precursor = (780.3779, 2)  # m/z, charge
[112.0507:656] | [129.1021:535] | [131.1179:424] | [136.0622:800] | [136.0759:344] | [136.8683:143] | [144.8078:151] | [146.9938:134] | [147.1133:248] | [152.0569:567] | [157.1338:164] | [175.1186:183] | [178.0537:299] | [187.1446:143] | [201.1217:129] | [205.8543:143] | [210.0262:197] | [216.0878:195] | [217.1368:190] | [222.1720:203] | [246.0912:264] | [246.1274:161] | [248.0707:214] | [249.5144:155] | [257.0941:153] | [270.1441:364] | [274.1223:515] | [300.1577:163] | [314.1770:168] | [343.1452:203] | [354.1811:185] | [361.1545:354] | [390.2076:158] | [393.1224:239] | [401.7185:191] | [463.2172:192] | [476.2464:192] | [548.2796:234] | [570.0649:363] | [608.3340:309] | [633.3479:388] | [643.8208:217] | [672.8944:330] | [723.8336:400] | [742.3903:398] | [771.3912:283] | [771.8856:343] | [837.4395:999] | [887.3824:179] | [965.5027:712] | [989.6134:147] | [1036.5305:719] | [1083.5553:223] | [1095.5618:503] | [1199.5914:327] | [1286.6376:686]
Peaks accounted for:
y1 +K	147.1133
y5	633.3479
y7 +GF	837.4395
y8 +Q	965.5027
y9 +A	1036.5305
y10 +Y	1199.5914
y11 +S	1286.6376
y11 2+	643.8208
y12 2+ +C[Carbamidomethyl]	723.8336
b2 +IC[Carbamidomethyl]	274.1223
b3 +S	361.1545
y1-H2O	129.1021
b3-H2O	343.1452
a2	246.1274
Imm-Y	136.0759
Likeliest peptide: IC[Carbamidomethyl]SYAQGFAQMRK
Confidence in the match: firm, 99%
Modified residues: carbamidomethylation on C2 | Calculated monoisotopic mass: 1558.7385 Da | Mass error: +1.8 ppm | Intensity explained: 39% | Bonds covered: 8 of 12 | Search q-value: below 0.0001 | Source protein: 6-phosphogluconate dehydrogenase, decarboxylating (gnd, Q931R3) | Observed mass: 1558.741 Da

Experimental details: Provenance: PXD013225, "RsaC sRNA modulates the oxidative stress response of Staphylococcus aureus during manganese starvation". The sample analysed here came from Staphylococcus aureus. Recorded for this sample: material: cytoplasmic proteins; method: label-free nanoLC-MS/MS. The digestion used trypsin.